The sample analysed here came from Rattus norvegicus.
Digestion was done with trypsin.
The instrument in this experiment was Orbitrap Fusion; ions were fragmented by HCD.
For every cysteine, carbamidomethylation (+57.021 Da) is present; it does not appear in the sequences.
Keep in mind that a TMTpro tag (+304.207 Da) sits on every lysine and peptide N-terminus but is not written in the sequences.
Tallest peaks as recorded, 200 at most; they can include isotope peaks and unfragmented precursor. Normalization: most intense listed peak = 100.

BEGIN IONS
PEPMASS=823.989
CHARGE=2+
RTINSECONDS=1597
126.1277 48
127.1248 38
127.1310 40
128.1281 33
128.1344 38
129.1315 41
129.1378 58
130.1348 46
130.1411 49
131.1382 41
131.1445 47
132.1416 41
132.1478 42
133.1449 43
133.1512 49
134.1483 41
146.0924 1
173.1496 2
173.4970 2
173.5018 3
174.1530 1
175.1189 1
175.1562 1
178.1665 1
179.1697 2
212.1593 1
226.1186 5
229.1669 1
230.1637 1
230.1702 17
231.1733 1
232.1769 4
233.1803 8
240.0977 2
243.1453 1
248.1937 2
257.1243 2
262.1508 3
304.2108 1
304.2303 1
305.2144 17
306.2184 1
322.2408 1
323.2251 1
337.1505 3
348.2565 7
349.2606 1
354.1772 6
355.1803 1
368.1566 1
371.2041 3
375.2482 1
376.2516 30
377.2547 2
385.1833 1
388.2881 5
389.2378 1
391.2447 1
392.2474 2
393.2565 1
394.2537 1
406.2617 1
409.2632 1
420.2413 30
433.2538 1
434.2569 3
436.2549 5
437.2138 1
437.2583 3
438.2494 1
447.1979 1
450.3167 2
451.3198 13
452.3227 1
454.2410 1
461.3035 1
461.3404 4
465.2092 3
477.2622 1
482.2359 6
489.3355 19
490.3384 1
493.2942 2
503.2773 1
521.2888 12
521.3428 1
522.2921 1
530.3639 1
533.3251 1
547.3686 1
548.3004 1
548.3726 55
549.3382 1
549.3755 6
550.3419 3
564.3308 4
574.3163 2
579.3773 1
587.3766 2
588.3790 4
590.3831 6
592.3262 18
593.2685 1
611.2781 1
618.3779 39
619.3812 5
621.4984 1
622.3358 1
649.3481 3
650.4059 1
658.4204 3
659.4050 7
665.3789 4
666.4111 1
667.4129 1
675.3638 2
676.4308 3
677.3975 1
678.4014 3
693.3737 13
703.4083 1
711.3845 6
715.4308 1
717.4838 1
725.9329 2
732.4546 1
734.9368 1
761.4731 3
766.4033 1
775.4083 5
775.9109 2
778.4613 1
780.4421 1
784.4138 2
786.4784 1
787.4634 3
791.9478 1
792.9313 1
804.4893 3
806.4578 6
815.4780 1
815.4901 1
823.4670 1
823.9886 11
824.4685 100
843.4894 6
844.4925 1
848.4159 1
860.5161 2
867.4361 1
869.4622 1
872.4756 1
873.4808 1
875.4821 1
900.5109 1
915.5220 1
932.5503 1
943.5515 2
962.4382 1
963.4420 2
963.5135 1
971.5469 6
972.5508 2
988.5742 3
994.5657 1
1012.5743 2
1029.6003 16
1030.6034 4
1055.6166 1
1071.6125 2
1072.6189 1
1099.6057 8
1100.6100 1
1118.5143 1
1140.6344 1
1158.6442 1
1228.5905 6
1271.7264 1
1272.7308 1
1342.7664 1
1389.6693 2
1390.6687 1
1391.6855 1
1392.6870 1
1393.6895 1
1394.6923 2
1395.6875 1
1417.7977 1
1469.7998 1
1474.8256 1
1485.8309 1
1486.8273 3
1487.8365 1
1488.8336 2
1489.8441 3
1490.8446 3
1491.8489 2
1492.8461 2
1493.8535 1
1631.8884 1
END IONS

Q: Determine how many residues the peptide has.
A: Residue count: 9.

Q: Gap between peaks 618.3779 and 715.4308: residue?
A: They sit 97.0529 apart, and that matches proline (P) (residue mass 97.0528).

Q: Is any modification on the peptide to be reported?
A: No.

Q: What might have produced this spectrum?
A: AIEPQQQPK
Posterior probability: 0.99

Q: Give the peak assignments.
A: 129.1378 = reporter ion, 548.3726 = y2, 133.1512 = reporter ion, 130.1411 = reporter ion, 126.1277 = reporter ion, 131.1445 = reporter ion, 130.1348 = reporter ion, 133.1449 = reporter ion, 132.1478 = reporter ion, 131.1382 = reporter ion, 129.1315 = reporter ion, 132.1416 = reporter ion, 134.1483 = reporter ion, 127.1310 = reporter ion, 618.3779 = b3, 128.1344 = reporter ion, 127.1248 = reporter ion, 128.1281 = reporter ion, 376.2516 = b1, 489.3355 = b2, 305.2144 = intact tag, 1029.6003 = y6, 451.3198 = y1, 823.9886 = precursor++, 1099.6057 = b7, 348.2565 = a1, 659.4050 = y3-NH3, 590.3831 = a3, 482.2359 = int. PQQQ, 843.4894 = b5, 971.5469 = b6, 354.1772 = int. PQQ, 549.3755 = y2 isotope, 226.1186 = int. PQ, 619.3812 = b3 isotope, 1030.6034 = y6 isotope, 461.3404 = a2, 804.4893 = y4, 676.4308 = y3, 787.4634 = y4-NH3, 658.4204 = y3-H2O, 1071.6125 = a7, 257.1243 = int. QQ, 972.5508 = b6 isotope, 1012.5743 = y6-NH3, 377.2547 = b1 isotope, 943.5515 = a6, 715.4308 = b4, 815.4780 = precursor-NH3++, 452.3227 = y1 isotope, 815.4901 = a5, 786.4784 = y4-H2O, 1140.6344 = y7-H2O, 1158.6442 = y7, 490.3384 = b2 isotope, 1100.6100 = b7 isotope, 1272.7308 = y8 isotope, 915.5220 = y5-NH3, 306.2184 = intact tag isotope, 1271.7264 = y8, 932.5503 = y5, 844.4925 = b5 isotope, 1072.6189 = a7 isotope, 530.3639 = y2-H2O, 385.1833 = int. QQQ, 355.1803 = int. PQQ isotope, 349.2606 = a1 isotope

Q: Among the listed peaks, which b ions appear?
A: b1, b2, b3, b4, b5, b6 and b7.

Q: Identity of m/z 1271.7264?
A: It is y8 at m/z 1271.7264: the last 8 residues (IEPQQQPK), charge 1+.

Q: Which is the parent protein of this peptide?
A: NADH dehydrogenase [ubiquinone] 1 alpha subcomplex assembly factor 4 (Ndufaf4, Q9NQR8), residues 83 to 91 (shared; other genes: 1).

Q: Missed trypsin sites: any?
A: No, none.